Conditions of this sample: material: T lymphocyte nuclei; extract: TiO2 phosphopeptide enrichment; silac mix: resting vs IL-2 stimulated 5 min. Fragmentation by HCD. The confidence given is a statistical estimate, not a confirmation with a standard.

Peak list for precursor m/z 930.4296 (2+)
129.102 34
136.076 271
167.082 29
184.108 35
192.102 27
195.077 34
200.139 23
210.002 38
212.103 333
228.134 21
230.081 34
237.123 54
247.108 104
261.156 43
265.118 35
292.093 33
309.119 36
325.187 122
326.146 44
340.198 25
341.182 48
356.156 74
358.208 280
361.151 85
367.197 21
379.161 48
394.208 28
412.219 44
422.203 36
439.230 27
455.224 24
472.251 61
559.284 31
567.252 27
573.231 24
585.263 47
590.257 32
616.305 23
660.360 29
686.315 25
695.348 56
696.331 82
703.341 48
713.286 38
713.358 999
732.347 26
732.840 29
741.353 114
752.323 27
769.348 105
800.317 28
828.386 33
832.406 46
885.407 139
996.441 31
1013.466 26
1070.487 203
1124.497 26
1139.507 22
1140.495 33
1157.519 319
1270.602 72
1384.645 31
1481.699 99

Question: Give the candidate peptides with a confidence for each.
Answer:
1. YTNPNLSGQGDPGSNPNK, 99%

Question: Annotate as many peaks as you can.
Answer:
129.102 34 y1-H2O
136.076 271 Imm-Y
167.082 29 unknown
184.108 35 internal NP-CO
192.102 27 unknown
195.077 34 unknown
200.139 23 internal NL-CO
210.002 38 unknown
212.103 333 internal NP
228.134 21 internal NL
230.081 34 unknown
237.123 54 a2
247.108 104 b2-H2O
261.156 43 y2
265.118 35 b2
292.093 33 unknown
309.119 36 unknown
325.187 122 internal PNL
326.146 44 internal NPN
340.198 25 y3-H2O
341.182 48 y3-NH3
356.156 74 internal PGSN
358.208 280 y3
361.151 85 b3-H2O
367.197 21 unknown
379.161 48 b3
394.208 28 unknown
412.219 44 internal PNLS
422.203 36 unknown
439.230 27 internal NPNL
455.224 24 y4-NH3
472.251 61 y4
559.284 31 y5
567.252 27 internal PGSNPN
573.231 24 b5-NH3
585.263 47 unknown
590.257 32 b5
616.305 23 y6
660.360 29 unknown
686.315 25 b6-NH3
695.348 56 y7-H2O
696.331 82 y7-NH3
703.341 48 b6
713.286 38 unknown
713.358 999 y7
732.347 26 y15-H2O++
732.840 29 y15-NH3++
741.353 114 y15++
752.323 27 unknown
769.348 105 unknown
800.317 28 unknown
828.386 33 y8
832.406 46 unknown
885.407 139 y9
996.441 31 y10-NH3
1013.466 26 y10
1070.487 203 y11
1124.497 26 unknown
1139.507 22 y12-H2O
1140.495 33 y12-NH3
1157.519 319 y12
1270.602 72 y13
1384.645 31 y14
1481.699 99 y15

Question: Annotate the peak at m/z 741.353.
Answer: It is y15++ at m/z 741.353: the last 15 residues (PNLSGQGDPGSNPNK), charge 2+.

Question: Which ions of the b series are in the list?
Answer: b2, b3, b5 and b6.